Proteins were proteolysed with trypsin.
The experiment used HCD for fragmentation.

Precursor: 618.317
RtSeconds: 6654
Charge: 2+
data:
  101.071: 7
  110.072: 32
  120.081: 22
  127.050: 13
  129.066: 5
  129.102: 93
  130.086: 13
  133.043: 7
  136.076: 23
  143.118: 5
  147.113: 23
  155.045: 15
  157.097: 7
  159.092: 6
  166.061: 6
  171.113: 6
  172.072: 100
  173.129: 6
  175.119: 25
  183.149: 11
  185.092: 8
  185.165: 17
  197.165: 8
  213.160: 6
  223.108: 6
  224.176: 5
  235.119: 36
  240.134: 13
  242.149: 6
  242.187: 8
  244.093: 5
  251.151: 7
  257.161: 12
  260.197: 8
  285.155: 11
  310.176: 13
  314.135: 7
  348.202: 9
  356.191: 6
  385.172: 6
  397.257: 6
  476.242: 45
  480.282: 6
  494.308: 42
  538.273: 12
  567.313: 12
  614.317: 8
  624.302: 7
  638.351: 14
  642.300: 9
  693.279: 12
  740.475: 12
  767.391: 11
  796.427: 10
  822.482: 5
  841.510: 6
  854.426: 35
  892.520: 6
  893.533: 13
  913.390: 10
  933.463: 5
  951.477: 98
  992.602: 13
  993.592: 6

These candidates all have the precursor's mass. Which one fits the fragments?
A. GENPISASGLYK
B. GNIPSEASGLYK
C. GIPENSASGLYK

GNIPSEASGLYK, option B. Matched b and y ions per candidate: 5 for A, 11 for B and 6 for C.

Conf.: confident
Assignments: 172.072 b2, 951.477 y9, 129.102 y1-H2O, 476.242 y9++, 854.426 y8, 136.076 imm(Y), 147.113 y1, 155.045 b2-NH3, 638.351 y6, 130.086 y1-NH3, 310.176 y2, 567.313 y5, 257.161 a3, 285.155 b3, 767.391 y7, 185.092 int PS, 157.097 int PS-CO, 314.135 int PSE, 480.282 y4, 171.113 int GL, 385.172 int PSEA, 933.463 y9-H2O, 143.118 int GL-CO